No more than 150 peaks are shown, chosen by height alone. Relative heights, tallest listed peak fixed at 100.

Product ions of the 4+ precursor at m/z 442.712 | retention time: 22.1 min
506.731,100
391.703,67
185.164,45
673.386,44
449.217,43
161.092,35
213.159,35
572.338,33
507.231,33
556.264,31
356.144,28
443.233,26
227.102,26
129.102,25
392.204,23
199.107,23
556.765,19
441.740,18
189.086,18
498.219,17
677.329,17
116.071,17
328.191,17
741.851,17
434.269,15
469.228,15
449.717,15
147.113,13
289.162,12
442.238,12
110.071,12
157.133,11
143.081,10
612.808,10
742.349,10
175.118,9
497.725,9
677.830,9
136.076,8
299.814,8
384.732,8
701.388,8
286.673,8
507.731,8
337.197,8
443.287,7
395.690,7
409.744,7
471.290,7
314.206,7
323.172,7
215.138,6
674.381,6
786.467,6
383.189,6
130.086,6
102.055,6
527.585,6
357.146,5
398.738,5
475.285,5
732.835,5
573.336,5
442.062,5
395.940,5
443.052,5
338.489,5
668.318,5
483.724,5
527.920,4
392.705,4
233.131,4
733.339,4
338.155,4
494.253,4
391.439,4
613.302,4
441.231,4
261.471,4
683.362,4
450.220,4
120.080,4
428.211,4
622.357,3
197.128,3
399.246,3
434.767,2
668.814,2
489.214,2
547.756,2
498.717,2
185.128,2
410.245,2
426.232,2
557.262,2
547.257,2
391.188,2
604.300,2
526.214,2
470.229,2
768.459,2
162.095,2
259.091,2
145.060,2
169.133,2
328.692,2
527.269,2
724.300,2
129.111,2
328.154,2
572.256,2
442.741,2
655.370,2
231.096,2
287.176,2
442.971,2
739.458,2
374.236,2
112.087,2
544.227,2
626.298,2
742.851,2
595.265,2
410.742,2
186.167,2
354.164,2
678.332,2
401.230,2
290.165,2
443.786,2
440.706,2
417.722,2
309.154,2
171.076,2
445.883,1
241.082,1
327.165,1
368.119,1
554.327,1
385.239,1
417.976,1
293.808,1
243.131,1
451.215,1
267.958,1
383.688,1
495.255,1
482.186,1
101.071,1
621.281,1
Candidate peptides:
1. TSPEELVN[+0.9840]DHARENR 0.99
Formula: C71H114N24O29
Matched intensity: 63%
Protein match: Sperm protein associated with the nucleus on the X chromosome C (SPANXC, Q9NY87)
Order not shown by the fragments: T1-S2, A11-E13
Fragment matches: 102.055 Imm-E, 110.071 Imm-H, 112.087 Imm-R-NH3, 129.111 Imm-R, 161.092 a2, 162.095 a2 13C, 171.076 b2-H2O, 175.118 y1, 185.164 LV-CO internal, 186.167 LV-CO internal 13C, 189.086 b2, 199.107 PE-CO internal, 213.159 LV internal, 215.138 EL-CO internal, 227.102 PE internal, 231.096 EE-CO internal, 241.082 EE-H2O internal, 243.131 EL internal, 259.091 EE internal, 261.471 y6^3, 289.162 y2, 290.165 y2 13C, 299.814 y7^3, 323.172 y5^2, 338.155 y8^3, 338.489 y8^3 13C, 356.144 PEE internal, 357.146 PEE internal 13C, 368.119 N[+0.9840]DH internal, 383.189 y6-NH3^2, 383.688 y6-NH3^2 13C, 391.703 y6^2, 392.204 y6^2 13C, 392.705 y6^2 13C2, 395.690 y13^4, 395.940 y13^4 13C, 440.706 y7-NH3^2, 449.217 y7^2, 449.717 y7^2 13C, 450.220 y7^2 13C2, 469.228 PEEL internal, 470.229 PEEL internal 13C, 497.725 y8-H2O^2, 498.219 y8-NH3^2, 498.717 y8-NH3^2 13C, 506.731 y8^2, 507.231 y8^2 13C, 507.731 y8^2 13C2, 526.214 b5-H2O, 544.227 b5, 547.257 y9-H2O^2, 547.756 y9-NH3^2, 556.264 y9^2, 556.765 y9^2 13C, 557.262 y9^2 13C2, 604.300 y10-NH3^2, 612.808 y10^2, 668.318 y11-H2O^2, 668.814 y11-H2O^2 13C, 677.329 y11^2, 677.830 y11^2 13C, 678.332 y11^2 13C2, 732.835 y12-H2O^2, 733.339 y12-H2O^2 13C, 741.851 y12^2, 742.349 y12^2 13C, 742.851 y12^2 13C2

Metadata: The sample was obtained from Homo sapiens. Recorded for this sample: material: ejaculated spermatozoa. Digestion enzyme: trypsin. Fragmented by HCD.